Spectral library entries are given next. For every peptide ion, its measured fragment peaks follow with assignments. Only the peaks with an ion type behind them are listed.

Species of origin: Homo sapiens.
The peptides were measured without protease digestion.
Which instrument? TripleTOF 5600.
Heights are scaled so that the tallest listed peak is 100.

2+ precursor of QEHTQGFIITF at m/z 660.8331
166.088 / 57 [y1]; 187.145 / 14 [int. IT-CO]; 215.141 / 31 [int. IT]; 249.122 / 10 [y2-H2O]; 267.135 / 100 [y2]; 378.140 / 12 [b3-NH3]; 395.168 / 18 [b3]; 479.190 / 10 [b4-NH3]; 496.214 / 12 [b4]; 663.282 / 12 [b6-H2O];
664.265 / 17 [b6-NH3]; 681.291 / 26 [b6]; 810.347 / 47 [b7-H2O]; 811.329 / 16 [b7-NH3]; 828.361 / 55 [b7]; 924.435 / 14 [b8-NH3]; 941.452 / 37 [b8]; 1036.515 / 11 [b9-H2O]; 1054.527 / 33 [b9]; 1138.544 / 13 [b10-NH3]
Match confidence: 0.99

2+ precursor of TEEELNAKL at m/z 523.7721
132.101 / 10 [y1]; 213.089 / 25 [b2-H2O]; 231.099 / 47 [b2]; 260.198 / 15 [y2]; 331.233 / 11 [y3]; 342.127 / 11 [b3-H2O]; 445.273 / 11 [y4]; 471.177 / 11 [b4-H2O]; 514.758 / 19 [parent-H2O(2+)]; 687.406 / 22 [y6];
816.443 / 100 [y7]; 915.452 / 27 [b8]
Match confidence: 0.90
Lower-ranked matches: TEEEINKAL (prob. 0.05)

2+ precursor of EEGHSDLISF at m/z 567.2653
86.098 / 70 [immonium L/I]; 120.083 / 30 [immonium F]; 166.087 / 87 [y1]; 253.119 / 100 [y2]; 637.227 / 29 [b6-H2O]; 655.227 / 42 [b6]; 750.311 / 36 [b7-H2O]; 768.322 / 26 [b7]; 863.385 / 28 [b8-H2O]; 881.403 / 23 [b8];
968.433 / 30 [b9]
Match confidence: 0.99

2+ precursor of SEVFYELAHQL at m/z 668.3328
120.080 / 8 [immonium F]; 189.086 / 41 [a2]; 217.082 / 100 [b2]; 219.148 / 17 [int. VF-CO]; 247.144 / 5 [int. VF]; 293.117 / 12 [int. YE]; 316.151 / 31 [b3]; 322.190 / 11 [int. LAH]; 397.224 / 29 [y3]; 445.206 / 5 [b4-H2O];
450.246 / 5 [y4-H2O]; 468.261 / 17 [y4]; 581.335 / 18 [y5]; 710.391 / 13 [y6]; 873.448 / 19 [y7]; 1003.481 / 5 [y8-NH3]; 1020.521 / 19 [y8]
Match confidence: 0.99